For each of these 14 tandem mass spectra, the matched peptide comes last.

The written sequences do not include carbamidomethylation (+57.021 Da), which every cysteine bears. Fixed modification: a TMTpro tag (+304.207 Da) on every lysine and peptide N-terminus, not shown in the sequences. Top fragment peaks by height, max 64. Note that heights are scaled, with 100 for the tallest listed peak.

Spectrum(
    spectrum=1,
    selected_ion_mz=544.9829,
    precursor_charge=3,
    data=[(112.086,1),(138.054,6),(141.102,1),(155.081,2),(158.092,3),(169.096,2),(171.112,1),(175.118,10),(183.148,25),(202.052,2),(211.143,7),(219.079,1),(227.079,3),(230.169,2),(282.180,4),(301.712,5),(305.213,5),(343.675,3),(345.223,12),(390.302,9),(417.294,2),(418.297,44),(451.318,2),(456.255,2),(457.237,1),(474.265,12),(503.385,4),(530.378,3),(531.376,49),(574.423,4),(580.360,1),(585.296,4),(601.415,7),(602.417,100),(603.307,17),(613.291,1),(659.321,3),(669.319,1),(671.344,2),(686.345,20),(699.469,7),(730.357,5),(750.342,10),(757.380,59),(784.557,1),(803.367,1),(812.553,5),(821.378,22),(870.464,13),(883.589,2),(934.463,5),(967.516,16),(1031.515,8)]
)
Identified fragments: Imm-R-NH3 = 112.09 | internal-AP-CO = 141.10 | y1-NH3 = 158.09 | internal-AP = 169.10 | internal-GL = 171.11 | y1 = 175.12 | internal-PI-CO = 183.15 | internal-PI = 211.14 | internal-AM(ox) = 219.08 | internal-IAP = 282.18 | tag ion = 305.21 | y3 = 345.22 | a1 = 390.30 | b1 = 418.30 | y4-H2O = 456.26 | y4-NH3 = 457.24 | y4 = 474.27 | a2 = 503.39 | b2 = 531.38 | a3 = 574.42 | y5-H2O = 585.30 | b3 = 602.42 | y5 = 603.31 | y6-CH4SO = 686.35 | b4 = 699.47 | y6 = 750.34 | y7-CH4SO = 757.38 | a5 = 784.56 | y7-H2O = 803.37 | b5 = 812.55 | y7 = 821.38 | y8-CH4SO = 870.46 | b6 = 883.59 | y8 = 934.46 | y9-CH4SO = 967.52 | y9 = 1031.52
Peptide: LIAPIAM(ox)EEGLR - very strong, 99%
Calculated mass: 1631.9241 Da
Precursor mass error: +1.7 ppm
Bonds covered: 10 of 11

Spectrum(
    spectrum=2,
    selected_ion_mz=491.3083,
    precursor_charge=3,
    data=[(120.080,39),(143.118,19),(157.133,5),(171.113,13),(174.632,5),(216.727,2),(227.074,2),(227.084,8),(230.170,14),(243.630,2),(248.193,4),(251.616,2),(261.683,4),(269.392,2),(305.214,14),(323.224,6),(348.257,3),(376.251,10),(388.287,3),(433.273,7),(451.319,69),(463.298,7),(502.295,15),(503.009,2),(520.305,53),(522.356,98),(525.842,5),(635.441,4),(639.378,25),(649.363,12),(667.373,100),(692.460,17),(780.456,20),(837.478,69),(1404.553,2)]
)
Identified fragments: Imm-F = 120.08 | internal-LG-CO = 143.12 | internal-LG = 171.11 | y2²⁺ = 261.68 | tag ion = 305.21 | a1 = 348.26 | b1 = 376.25 | b2 = 433.27 | y1 = 451.32 | b3-H2O = 502.30 | b3 = 520.31 | y2 = 522.36 | y3 = 635.44 | a4 = 639.38 | b4-H2O = 649.36 | b4 = 667.37 | y4 = 692.46 | b5 = 780.46 | b6 = 837.48
Peptide: AGSFLGLAK - very strong, 99%
Calculated mass: 1470.9055 Da
Precursor mass error: -1.7 ppm
Bonds covered: 8 of 8

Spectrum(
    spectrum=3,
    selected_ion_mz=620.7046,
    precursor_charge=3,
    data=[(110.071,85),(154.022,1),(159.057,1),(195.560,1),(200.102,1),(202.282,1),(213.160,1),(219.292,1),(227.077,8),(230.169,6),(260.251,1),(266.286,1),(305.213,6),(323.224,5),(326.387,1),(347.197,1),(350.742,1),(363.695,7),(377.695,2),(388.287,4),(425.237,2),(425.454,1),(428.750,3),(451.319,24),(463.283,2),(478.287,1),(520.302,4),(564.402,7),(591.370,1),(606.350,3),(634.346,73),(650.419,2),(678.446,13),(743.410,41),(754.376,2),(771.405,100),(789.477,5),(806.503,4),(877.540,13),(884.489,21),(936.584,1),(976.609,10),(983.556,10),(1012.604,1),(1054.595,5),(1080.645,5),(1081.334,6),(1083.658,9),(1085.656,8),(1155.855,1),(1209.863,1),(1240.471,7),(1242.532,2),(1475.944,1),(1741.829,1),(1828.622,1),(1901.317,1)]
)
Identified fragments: Imm-H = 110.07 | internal-AQ = 200.10 | internal-IV = 213.16 | tag ion = 305.21 | b5-NH3²⁺ = 377.70 | y1 = 451.32 | b2 = 463.28 | b3 = 520.30 | y2 = 564.40 | a4 = 606.35 | b4 = 634.35 | y3 = 678.45 | a5 = 743.41 | b5-NH3 = 754.38 | b5 = 771.41 | y4-NH3 = 789.48 | y4 = 806.50 | y5 = 877.54 | b6 = 884.49 | y6 = 976.61 | b7 = 983.56 | b8 = 1054.60
Peptide: SAGNHIVAQNLK - very strong, 99%
Calculated mass: 1859.0874 Da
Precursor mass error: +2.4 ppm
Bonds covered: 10 of 11

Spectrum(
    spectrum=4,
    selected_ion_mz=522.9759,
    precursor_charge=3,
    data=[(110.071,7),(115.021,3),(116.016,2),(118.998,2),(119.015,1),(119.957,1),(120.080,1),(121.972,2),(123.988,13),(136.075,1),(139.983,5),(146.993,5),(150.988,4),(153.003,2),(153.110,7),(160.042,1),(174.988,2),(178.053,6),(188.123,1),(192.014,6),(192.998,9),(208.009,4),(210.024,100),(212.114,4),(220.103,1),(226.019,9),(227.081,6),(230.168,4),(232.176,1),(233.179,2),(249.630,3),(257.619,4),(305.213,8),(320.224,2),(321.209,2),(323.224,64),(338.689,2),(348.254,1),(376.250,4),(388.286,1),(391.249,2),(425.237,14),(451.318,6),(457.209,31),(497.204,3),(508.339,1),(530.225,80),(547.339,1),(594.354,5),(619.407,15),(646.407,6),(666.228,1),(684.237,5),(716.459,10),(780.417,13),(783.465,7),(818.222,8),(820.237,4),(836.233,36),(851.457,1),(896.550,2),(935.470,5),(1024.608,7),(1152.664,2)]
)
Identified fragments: Imm-F = 120.08 | tag ion = 305.21 | a1 = 348.25 | b1 = 376.25 | y1 = 451.32 | b3 = 594.35 | y3 = 619.41 | y4 = 716.46 | b5 = 780.42 | b6 = 851.46
Peptide: AFAADAPPAK - strong, 90%
Calculated mass: 1565.9063 Da
Precursor mass error: -0.3 ppm
Bonds covered: 6 of 9

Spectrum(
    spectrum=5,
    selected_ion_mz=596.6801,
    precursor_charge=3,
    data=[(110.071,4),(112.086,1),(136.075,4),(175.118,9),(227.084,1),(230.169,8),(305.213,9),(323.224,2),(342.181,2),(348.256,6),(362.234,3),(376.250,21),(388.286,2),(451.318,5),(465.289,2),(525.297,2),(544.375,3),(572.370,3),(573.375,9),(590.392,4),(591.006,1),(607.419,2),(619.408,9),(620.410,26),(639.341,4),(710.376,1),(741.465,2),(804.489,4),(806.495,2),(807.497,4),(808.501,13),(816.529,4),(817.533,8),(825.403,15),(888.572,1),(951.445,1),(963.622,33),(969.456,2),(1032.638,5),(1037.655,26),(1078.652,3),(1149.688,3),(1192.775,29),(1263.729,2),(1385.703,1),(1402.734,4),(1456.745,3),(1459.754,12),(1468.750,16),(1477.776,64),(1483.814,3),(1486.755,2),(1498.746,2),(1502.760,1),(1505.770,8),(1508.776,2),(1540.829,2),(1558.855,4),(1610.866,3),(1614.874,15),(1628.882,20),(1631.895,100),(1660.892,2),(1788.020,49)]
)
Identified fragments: Imm-R-NH3 = 112.09 | Imm-Y = 136.08 | y1 = 175.12 | tag ion = 305.21 | b1 = 362.23 | b2 = 525.30 | y2-NH3 = 590.39 | prec-NH3³⁺ = 591.01 | y2 = 607.42 | b3 = 639.34 | b4 = 710.38 | b5 = 825.40 | b7-H2O = 951.45 | y6 = 963.62 | b7 = 969.46 | y7 = 1078.65 | y8 = 1149.69 | y9 = 1263.73 | prec = 1788.02
Peptide: GYNADGSLVKR - strong, 90%
Calculated mass: 1787.0187 Da
Precursor mass error: -0.1 ppm
Bonds covered: 8 of 10

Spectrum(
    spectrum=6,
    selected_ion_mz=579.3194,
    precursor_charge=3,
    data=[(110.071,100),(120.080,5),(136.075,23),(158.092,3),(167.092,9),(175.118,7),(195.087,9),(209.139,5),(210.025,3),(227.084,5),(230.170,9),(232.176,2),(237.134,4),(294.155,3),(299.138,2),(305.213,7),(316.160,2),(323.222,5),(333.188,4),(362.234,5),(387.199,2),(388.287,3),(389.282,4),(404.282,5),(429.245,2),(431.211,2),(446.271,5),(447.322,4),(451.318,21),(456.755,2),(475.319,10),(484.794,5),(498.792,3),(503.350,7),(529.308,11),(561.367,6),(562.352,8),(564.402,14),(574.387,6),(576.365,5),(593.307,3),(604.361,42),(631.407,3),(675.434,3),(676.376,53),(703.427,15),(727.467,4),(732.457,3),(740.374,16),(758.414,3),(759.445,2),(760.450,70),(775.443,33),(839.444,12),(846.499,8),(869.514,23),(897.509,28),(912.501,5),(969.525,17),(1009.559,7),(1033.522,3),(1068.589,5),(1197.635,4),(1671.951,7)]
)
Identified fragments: Imm-H = 110.07 | Imm-F = 120.08 | y1-NH3 = 158.09 | internal-GH-CO = 167.09 | y1 = 175.12 | internal-GH = 195.09 | internal-HV-CO = 209.14 | internal-HV = 237.13 | internal-VGH = 294.16 | tag ion = 305.21 | y3-NH3 = 316.16 | y3 = 333.19 | b1 = 362.23 | y4-NH3 = 429.25 | y4 = 446.27 | a2 = 447.32 | b2 = 475.32 | b7²⁺ = 498.79 | y5-CH4SO = 529.31 | a3 = 576.37 | y5 = 593.31 | b3 = 604.36 | a4 = 675.43 | y6-CH4SO = 676.38 | b4 = 703.43 | a5 = 732.46 | y6 = 740.37 | b5 = 760.45 | y7-CH4SO = 775.44 | y7 = 839.44 | a6 = 869.51 | b6 = 897.51 | y8-CH4SO = 912.50 | y9-CH4SO = 969.53 | y9 = 1033.52 | y10-CH4SO = 1068.59 | y11-CH4SO = 1197.64
Peptide: GIEVGHVFM(ox)LGTR - very strong, 99%
Calculated mass: 1734.9412 Da
Precursor mass error: -2.8 ppm
Bonds covered: 11 of 12

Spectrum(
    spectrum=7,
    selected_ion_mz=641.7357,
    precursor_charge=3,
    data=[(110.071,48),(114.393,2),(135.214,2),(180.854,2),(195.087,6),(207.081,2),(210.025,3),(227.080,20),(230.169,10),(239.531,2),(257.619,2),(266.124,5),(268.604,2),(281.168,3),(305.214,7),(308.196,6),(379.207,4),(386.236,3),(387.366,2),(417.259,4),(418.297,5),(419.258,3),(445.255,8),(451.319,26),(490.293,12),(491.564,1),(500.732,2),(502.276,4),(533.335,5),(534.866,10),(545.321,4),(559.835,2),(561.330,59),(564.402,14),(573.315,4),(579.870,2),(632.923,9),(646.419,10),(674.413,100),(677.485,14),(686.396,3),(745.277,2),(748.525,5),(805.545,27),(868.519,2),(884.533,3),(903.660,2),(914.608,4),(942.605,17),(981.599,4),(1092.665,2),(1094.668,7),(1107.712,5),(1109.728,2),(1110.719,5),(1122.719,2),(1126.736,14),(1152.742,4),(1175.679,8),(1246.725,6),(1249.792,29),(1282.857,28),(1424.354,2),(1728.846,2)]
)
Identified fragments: Imm-H = 110.07 | internal-HG = 195.09 | internal-HGA = 266.12 | tag ion = 305.21 | internal-IPP = 308.20 | internal-LHGA = 379.21 | b1 = 419.26 | internal-PPLH = 445.26 | y1 = 451.32 | b2 = 490.29 | internal-PPLHG = 502.28 | a3 = 533.34 | b8²⁺ = 559.84 | b3 = 561.33 | y2 = 564.40 | internal-PPLHGA = 573.32 | a4 = 646.42 | b4 = 674.41 | y3 = 677.49 | y4 = 748.53 | y5 = 805.55 | b6 = 868.52 | y6 = 942.61 | b7 = 981.60 | y8 = 1152.74 | b9 = 1175.68 | b10 = 1246.73 | y9 = 1249.79
Peptide: NAAIPPLHGALLK - strong, 90%
Calculated mass: 1922.1962 Da
Precursor mass error: -5.7 ppm
Bonds covered: 12 of 12

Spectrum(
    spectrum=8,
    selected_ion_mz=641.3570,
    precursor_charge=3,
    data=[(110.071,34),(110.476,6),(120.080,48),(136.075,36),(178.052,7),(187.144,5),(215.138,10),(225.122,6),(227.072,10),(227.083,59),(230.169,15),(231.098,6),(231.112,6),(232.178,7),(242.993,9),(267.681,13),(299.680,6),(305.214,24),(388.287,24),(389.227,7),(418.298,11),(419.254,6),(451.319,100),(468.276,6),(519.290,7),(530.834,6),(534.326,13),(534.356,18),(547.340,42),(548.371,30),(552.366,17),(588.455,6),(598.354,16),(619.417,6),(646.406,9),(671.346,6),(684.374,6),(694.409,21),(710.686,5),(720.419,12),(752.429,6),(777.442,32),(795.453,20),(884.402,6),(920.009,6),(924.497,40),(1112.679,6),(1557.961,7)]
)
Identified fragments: Imm-F = 120.08 | internal-LT-CO = 187.14 | internal-LT = 215.14 | internal-TE = 231.10 | y2-CH4SO²⁺ = 267.68 | y2²⁺ = 299.68 | tag ion = 305.21 | b1 = 418.30 | y1 = 451.32 | y2-CH4SO = 534.36 | b2 = 547.34 | y2 = 598.35 | b3 = 694.41 | y4-CH4SO = 720.42 | b4-H2O = 777.44 | b4 = 795.45 | b5 = 924.50
Peptide: LEFTELTDAM(ox)K - strong, 90%
Calculated mass: 1921.0364 Da
Precursor mass error: +6.7 ppm
Bonds covered: 7 of 10

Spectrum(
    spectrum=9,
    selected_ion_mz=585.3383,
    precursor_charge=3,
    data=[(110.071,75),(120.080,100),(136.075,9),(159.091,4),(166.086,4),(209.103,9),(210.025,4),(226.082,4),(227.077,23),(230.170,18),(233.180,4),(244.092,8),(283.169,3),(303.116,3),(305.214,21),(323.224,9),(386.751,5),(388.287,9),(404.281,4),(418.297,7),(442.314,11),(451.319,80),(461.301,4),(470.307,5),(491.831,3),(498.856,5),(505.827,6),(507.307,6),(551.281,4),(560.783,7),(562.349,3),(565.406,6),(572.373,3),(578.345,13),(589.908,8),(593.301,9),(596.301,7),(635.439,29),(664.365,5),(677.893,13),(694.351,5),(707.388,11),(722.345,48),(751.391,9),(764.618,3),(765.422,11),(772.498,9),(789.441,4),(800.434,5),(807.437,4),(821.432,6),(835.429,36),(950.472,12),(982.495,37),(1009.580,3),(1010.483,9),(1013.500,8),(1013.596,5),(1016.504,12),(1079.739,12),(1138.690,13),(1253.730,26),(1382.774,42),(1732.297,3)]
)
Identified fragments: Imm-H = 110.07 | Imm-F = 120.08 | internal-HA = 209.10 | tag ion = 305.21 | y4²⁺ = 386.75 | y1 = 451.32 | b7-H2O²⁺ = 551.28 | b3 = 593.30 | y3 = 635.44 | a4 = 694.35 | b4 = 722.35 | y4 = 772.50 | a5 = 807.44 | b5 = 835.43 | b6 = 982.50
Peptide: CGAEIFHALK - strong, 95%
Calculated mass: 1752.9842 Da
Precursor mass error: +5.0 ppm
Bonds covered: 6 of 9

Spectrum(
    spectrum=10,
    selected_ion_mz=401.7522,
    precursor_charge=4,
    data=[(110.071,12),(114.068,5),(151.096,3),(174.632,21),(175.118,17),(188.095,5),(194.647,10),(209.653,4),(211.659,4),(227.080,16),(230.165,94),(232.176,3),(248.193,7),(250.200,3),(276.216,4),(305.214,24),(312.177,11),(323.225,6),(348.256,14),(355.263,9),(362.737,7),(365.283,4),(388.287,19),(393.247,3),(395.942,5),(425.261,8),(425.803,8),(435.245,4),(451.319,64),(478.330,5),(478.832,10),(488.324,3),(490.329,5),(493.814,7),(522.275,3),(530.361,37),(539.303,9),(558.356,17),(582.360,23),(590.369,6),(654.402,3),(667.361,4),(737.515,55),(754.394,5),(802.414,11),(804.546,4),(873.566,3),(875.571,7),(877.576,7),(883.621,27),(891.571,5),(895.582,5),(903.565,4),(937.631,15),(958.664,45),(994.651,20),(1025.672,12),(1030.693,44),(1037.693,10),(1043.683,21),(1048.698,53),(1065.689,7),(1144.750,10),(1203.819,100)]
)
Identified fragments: Imm-H = 110.07 | y1 = 175.12 | tag ion = 305.21 | y2 = 312.18 | y3 = 425.26 | b2²⁺ = 425.80 | y4-NH3 = 522.28 | y4 = 539.30 | b6²⁺ = 590.37 | y6 = 667.36 | b1 = 737.52 | y7 = 754.39 | b3 = 937.63 | b4 = 994.65 | a5 = 1037.69 | b5 = 1065.69
Peptide: KISGANLHR - very strong, 99%
Calculated mass: 1602.9815 Da
Precursor mass error: -1.1 ppm
Bonds covered: 8 of 8

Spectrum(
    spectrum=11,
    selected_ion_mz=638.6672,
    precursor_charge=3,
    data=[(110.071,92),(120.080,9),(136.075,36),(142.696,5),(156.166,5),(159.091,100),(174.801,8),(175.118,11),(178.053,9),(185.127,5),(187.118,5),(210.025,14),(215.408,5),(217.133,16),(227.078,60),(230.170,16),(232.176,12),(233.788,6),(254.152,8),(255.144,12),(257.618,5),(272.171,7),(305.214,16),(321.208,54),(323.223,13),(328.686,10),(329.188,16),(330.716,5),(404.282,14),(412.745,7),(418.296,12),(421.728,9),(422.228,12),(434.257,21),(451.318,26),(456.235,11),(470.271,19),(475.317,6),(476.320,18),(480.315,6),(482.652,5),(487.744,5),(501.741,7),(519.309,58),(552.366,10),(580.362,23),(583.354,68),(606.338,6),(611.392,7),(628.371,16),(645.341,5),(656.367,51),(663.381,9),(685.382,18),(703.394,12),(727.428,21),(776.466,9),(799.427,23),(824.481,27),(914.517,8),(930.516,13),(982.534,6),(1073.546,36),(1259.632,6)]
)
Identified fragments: Imm-H = 110.07 | Imm-W = 159.09 | y1 = 175.12 | y2-NH3 = 255.14 | y2 = 272.17 | tag ion = 305.21 | b3²⁺ = 328.69 | b1 = 404.28 | b4²⁺ = 421.73 | y4 = 470.27 | b5²⁺ = 501.74 | b2 = 519.31 | y5 = 583.35 | a3 = 628.37 | b3 = 656.37 | y7 = 799.43
Peptide: VDHWCLTDLPTPR - very strong, 99%
Calculated mass: 1912.9790 Da
Precursor mass error: +0.4 ppm
Bonds covered: 10 of 12

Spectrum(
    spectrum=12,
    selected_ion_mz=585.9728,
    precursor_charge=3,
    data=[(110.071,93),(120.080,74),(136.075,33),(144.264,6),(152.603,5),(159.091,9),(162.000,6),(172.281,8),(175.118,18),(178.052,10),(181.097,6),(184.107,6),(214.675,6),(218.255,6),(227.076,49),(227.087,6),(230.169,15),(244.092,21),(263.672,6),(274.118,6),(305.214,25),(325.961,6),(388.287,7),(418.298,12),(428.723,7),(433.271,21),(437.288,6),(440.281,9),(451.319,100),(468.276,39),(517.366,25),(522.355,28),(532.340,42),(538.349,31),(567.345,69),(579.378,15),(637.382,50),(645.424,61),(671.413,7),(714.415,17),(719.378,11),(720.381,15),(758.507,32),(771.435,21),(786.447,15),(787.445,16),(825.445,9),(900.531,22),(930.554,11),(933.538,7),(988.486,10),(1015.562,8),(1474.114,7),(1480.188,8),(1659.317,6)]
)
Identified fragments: Imm-F = 120.08 | Imm-Y = 136.08 | tag ion = 305.21 | a1 = 440.28 | y1 = 451.32 | b1 = 468.28 | y2 = 522.36 | b2 = 567.35 | y3 = 637.38 | b3 = 714.42 | b4 = 771.44 | y5 = 825.45 | b6 = 988.49
Peptide: YVFGCGMDAK - very strong, 99%
Calculated mass: 1754.8981 Da
Precursor mass error: -0.9 ppm
Bonds covered: 9 of 9

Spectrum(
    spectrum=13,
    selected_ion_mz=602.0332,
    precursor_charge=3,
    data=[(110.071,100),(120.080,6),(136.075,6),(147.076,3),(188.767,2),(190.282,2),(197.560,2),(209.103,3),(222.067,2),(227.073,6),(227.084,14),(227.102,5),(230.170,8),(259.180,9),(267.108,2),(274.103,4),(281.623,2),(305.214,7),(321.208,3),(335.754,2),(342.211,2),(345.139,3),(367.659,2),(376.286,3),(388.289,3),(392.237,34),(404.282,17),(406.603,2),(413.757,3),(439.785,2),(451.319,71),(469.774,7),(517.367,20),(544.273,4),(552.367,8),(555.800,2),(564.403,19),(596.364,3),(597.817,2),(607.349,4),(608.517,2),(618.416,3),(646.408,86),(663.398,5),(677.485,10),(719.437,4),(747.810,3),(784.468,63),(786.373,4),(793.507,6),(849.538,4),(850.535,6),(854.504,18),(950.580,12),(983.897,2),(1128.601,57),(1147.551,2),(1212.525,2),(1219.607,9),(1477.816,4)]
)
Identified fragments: Imm-H = 110.07 | internal-HA = 209.10 | internal-EH = 267.11 | internal-TGD = 274.10 | tag ion = 305.21 | internal-ATGD = 345.14 | a1 = 376.29 | b4²⁺ = 392.24 | b1 = 404.28 | y1 = 451.32 | b2 = 517.37 | y2 = 564.40 | a3 = 618.42 | b3 = 646.41 | y3 = 677.49 | y5 = 849.54 | b5 = 854.50 | y6 = 950.58
Peptide: VIEHATGDLIK - very strong, 99%
Calculated mass: 1803.0751 Da
Precursor mass error: +1.5 ppm
Bonds covered: 9 of 10

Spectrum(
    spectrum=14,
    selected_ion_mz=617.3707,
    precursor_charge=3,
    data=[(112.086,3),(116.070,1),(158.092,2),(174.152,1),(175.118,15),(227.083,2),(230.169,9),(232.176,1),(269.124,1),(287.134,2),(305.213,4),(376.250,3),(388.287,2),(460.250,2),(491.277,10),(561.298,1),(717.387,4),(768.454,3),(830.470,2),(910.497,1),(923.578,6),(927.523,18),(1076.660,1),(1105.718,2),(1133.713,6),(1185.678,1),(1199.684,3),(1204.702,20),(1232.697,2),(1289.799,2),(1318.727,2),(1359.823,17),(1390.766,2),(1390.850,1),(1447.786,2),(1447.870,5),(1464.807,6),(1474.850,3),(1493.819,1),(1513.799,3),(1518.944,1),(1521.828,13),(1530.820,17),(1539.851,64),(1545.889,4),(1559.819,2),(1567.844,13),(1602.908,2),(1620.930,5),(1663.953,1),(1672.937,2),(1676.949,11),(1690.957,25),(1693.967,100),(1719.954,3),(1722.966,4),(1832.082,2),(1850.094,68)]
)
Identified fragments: Imm-R-NH3 = 112.09 | y1-NH3 = 158.09 | y1 = 175.12 | y2-NH3 = 287.13 | tag ion = 305.21 | b1 = 376.25 | y4 = 460.25 | b2 = 491.28 | y5 = 561.30 | y7 = 717.39 | y8 = 830.47 | y9-NH3 = 910.50 | b3 = 923.58 | y9 = 927.52 | a5 = 1105.72 | b5 = 1133.71 | b7 = 1289.80 | y10 = 1359.82 | b8 = 1390.85 | b9 = 1447.87 | y11 = 1474.85 | prec = 1850.09
Peptide: ADKPLVGTGVER - very strong, 99%
Calculated mass: 1849.0918 Da
Precursor mass error: -0.8 ppm
Bonds covered: 9 of 11

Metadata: For digestion, trypsin was used. The data come from Orbitrap Exploris 480. Multiply charged fragments may be listed at their singly charged m/z, since the data were charge-deconvoluted.